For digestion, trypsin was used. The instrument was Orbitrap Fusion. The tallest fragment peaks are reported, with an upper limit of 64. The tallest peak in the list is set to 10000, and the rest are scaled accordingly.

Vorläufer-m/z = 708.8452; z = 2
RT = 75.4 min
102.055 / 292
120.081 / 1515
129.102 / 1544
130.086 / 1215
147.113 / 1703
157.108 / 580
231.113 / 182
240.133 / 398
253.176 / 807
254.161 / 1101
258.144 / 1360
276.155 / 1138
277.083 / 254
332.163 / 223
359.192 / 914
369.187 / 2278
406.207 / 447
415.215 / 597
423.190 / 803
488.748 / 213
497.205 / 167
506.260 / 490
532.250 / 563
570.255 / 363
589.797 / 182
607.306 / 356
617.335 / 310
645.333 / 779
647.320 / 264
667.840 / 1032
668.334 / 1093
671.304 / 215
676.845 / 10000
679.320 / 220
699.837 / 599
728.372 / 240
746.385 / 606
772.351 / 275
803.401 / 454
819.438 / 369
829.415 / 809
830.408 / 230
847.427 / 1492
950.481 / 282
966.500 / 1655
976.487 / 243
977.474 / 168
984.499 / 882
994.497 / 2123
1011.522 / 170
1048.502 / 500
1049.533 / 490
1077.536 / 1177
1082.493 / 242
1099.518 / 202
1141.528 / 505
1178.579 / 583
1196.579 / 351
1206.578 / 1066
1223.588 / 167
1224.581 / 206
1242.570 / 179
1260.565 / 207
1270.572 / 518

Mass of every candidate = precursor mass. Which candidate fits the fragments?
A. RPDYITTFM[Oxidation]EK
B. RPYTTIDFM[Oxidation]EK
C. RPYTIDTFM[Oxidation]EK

Answer: A
Totals of matched b and y ions: 16 for A, 10 for B and 12 for C.

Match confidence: 99%
Peaks accounted for: 676.845 precursor-64(2+), 369.187 b3, 994.497 b8, 147.113 y1, 966.500 a8, 129.102 y1-18, 120.081 Imm-F, 847.427 b7, 258.144 y2-18, 130.086 y1-17, 1077.536 b9-64, 276.155 y2, 254.161 b2, 1206.578 b10-64, 359.192 y3-64, 984.499 y8-64, 829.415 b7-18, 423.190 y3, 645.333 b5, 746.385 b6, 699.837 precursor-18(2+), 415.215 b7-18(2+), 532.250 b4, 1270.572 b10, 1141.528 b9, 1048.502 y8, 506.260 y4-64, 819.438 a7, 570.255 y4, 607.306 y5-64, 1196.579 y10-64, 617.335 a5, 102.055 Imm-E, 772.351 y6, 277.083 int. M[Oxidation]E, 976.487 b8-18, 728.372 b6-18, 830.408 b7-17, 671.304 y5, 488.748 b8-18(2+), 1242.570 y10-18, 977.474 b8-17, 497.205 int. TTFM[Oxidation]